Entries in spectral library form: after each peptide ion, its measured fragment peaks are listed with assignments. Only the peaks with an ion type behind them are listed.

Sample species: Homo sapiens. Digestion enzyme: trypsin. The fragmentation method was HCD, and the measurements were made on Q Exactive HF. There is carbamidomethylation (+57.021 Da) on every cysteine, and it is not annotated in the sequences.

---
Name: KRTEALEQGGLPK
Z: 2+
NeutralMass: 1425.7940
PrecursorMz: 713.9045
Mz: [101.071, 102.055, 112.088, 129.102, 130.086, 147.113, 226.155, 244.166, 357.250, 471.292, 515.293, 535.783, 592.321, 599.349, 649.849, 704.886, 705.399, 828.460, 956.508, 1070.564, 1142.595, 1155.649, 1183.646]
h: [44, 34, 36, 390, 57, 285, 192, 1000, 50, 37, 59, 96, 91, 42, 50, 108, 197, 111, 40, 165, 40, 420, 803]
ion: ["immonium Q", "immonium E", "immonium R-NH3", "y1-H2O", "y1-NH3", "y1", "y2-H2O", "y2", "y3", "y5", "b4", "b10^2", "b11^2", "y6", "y12^2", "precursor-H2O^2", "precursor-NH3^2", "b7", "b8", "b10", "y11", "a11", "b11"]
Match confidence: 99%

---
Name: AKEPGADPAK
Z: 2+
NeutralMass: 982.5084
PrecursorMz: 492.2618
Mz: [70.066, 84.045, 84.081, 129.102, 130.087, 147.113, 200.140, 218.148, 244.092, 311.170, 315.204, 329.183, 341.146, 430.232, 558.287, 637.325, 655.341, 669.317, 766.375, 784.385]
h: [271, 50, 159, 994, 58, 180, 476, 46, 46, 124, 558, 357, 216, 69, 88, 43, 1000, 89, 153, 175]
ion: ["immonium P", "immonium E-H2O", "immonium K-NH3", "y1-H2O", "y1-NH3", "y1", "b2", "y2", "internal-GAD", "b3-H2O", "y3", "b3", "internal-PGAD", "y4", "y6", "y7-H2O", "y7", "b7", "b8", "y8"]
Match confidence: 99%

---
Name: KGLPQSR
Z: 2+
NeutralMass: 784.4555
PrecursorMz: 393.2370
Mz: [60.045, 70.066, 84.045, 84.081, 86.097, 101.072, 101.108, 112.088, 158.092, 168.114, 169.097, 175.119, 186.125, 244.136, 262.153, 271.213, 281.197, 282.183, 299.208, 384.723, 390.213, 470.240, 487.263, 600.349, 657.369]
h: [17, 256, 71, 1000, 158, 19, 60, 30, 49, 13, 81, 178, 36, 34, 11, 20, 39, 25, 70, 152, 23, 30, 438, 63, 308]
ion: ["immonium S", "immonium P", "immonium Q-NH3", "immonium K-NH3", "immonium L/I", "immonium Q", "a1", "immonium R-NH3", "y1-NH3", "b2-H2O", "b2-NH3", "y1", "b2", "y4^2", "y2", "a3", "b3-H2O", "b3-NH3", "b3", "precursor-NH3^2", "y3", "y4-NH3", "y4", "y5", "y6"]
Match confidence: 99%